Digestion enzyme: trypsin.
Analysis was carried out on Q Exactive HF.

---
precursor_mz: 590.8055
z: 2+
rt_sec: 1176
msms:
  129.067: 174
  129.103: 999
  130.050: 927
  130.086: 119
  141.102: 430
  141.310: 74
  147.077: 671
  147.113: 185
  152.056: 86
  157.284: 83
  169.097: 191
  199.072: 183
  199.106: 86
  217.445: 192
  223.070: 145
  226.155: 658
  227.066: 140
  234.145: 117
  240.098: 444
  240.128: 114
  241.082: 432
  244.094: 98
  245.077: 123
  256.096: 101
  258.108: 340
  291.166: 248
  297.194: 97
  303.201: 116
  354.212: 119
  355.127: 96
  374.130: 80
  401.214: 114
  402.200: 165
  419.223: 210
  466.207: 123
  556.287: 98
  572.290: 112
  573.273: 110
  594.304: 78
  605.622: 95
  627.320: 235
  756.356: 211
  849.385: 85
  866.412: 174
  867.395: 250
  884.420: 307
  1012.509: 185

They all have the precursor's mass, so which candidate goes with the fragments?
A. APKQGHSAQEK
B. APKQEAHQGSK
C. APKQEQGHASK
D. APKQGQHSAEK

B, namely APKQEAHQGSK. b and y ions that find a matching peak: 6 for A, 11 for B, 8 for C and 6 for D.

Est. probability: 99%
Annotated peaks: 147.113 y1 +K, 234.145 y2 +S, 291.166 y3 +G, 419.223 y4 +Q, 556.287 y5 +H, 627.320 y6 +A, 756.356 y7 +E, 884.420 y8 +Q, 1012.509 y9 +K, 169.097 b2 +AP, 297.194 b3 +K, 129.103 y1-H2O, 130.086 y1-NH3, 401.214 y4-H2O, 402.200 y4-NH3, 866.412 y8-H2O, 867.395 y8-NH3, 141.102 a2, 354.212 internal-PKQ, 466.207 internal-QEAH